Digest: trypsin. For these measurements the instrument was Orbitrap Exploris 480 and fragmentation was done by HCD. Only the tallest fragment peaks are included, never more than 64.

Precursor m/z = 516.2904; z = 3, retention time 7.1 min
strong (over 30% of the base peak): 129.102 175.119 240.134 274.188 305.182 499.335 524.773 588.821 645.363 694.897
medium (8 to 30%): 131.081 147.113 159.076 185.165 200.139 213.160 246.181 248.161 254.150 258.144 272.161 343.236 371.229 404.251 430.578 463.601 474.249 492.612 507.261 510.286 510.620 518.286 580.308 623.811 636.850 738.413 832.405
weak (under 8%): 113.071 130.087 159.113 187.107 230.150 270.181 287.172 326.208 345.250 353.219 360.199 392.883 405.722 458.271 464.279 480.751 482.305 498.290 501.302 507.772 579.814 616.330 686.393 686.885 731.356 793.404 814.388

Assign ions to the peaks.
y1 +R 175.119
y6(2+) 405.722
y7(2+) +H 474.249
y8(2+) +T 524.773
y9(2+) +K 588.821
y10(2+) +I 645.363
y10(3+) 430.578
y11(2+) +V 694.897
y11(3+) 463.601
y12(2+) +S 738.413
y12(3+) 492.612
b2 +AS 159.076
b3 +V 258.144
b4 +I 371.229
y6-NH3 793.404
y9-H2O(2+) 579.814
y9-NH3(2+) 580.308
y10-NH3(2+) 636.850
b3-H2O 240.134
b4-H2O 353.219
a2 131.081
a3 230.150
a4 343.236
precursor-H2O(3+) 510.286
int(SV-CO) 159.113
int(VI-CO) 185.165
int(SV) 187.107
int(VI) 213.160
precursor-H2O(3+) 13C 510.620

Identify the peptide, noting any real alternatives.
ASVIKTHHNRVER
How sure: almost certain, 99%